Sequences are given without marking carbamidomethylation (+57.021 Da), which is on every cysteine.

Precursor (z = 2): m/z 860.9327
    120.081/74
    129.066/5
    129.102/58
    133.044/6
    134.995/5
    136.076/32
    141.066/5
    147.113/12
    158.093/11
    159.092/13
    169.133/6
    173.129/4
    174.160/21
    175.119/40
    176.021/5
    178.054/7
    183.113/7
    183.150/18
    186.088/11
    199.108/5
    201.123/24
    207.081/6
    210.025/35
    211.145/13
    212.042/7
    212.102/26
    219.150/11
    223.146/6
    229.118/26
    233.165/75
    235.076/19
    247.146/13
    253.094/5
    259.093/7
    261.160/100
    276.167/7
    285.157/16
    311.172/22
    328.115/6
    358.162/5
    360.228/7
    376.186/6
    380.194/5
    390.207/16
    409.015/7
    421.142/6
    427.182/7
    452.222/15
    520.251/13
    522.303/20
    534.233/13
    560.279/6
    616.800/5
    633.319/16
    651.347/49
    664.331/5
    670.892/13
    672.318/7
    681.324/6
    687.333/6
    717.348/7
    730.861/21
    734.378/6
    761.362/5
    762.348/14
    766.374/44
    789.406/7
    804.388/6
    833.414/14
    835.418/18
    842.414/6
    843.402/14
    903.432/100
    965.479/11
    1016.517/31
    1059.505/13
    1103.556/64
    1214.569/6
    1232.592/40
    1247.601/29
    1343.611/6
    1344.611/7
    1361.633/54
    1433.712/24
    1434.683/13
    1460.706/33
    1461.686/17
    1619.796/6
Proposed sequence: LFVEESIHDEFVTR - 99%
Molecular formula: C78H117N19O25; Calculated mass: 1719.8468 Da; Precursor error: +2.4 ppm; Bond coverage: 12 of 13; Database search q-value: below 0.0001; Stretches of unproven order: F11-V12
Fragment assignments: 175.119 [y(1)], 276.167 [y(2)], 522.303 [y(4)], 651.347 [y(5)], 766.374 [y(6)], 903.432 [y(7)], 452.222 [y(7) 2+], 1016.517 [y(8)], 1103.556 [y(9)], 1232.592 [y(10)], 616.800 [y(10) 2+], 1361.633 [y(11)], 681.324 [y(11) 2+], 1460.706 [y(12)], 730.861 [y(12) 2+], 804.388 [y(13) 2+], 261.160 [b(2)], 360.228 [b(3)], 158.093 [y(1)-NH3], 1214.569 [y(10)-H2O], 1344.611 [y(11)-NH3], 672.318 [y(11)-H2O 2+], 687.333 [b(6)-H2O], 233.165 [a(2)], 173.129 [internal-SI-CO], 183.113 [internal-SI-H2O], 201.123 [internal-SI], 219.150 [internal-FV-CO], 229.118 [internal-VE], 247.146 [internal-FV], 253.094 [internal-HD], 259.093 [internal-EE], 358.162 [internal-VEE], 376.186 [internal-FVE], 120.081 [imm. F]

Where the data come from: Proteolysis was carried out with trypsin. Instrument: Q Exactive.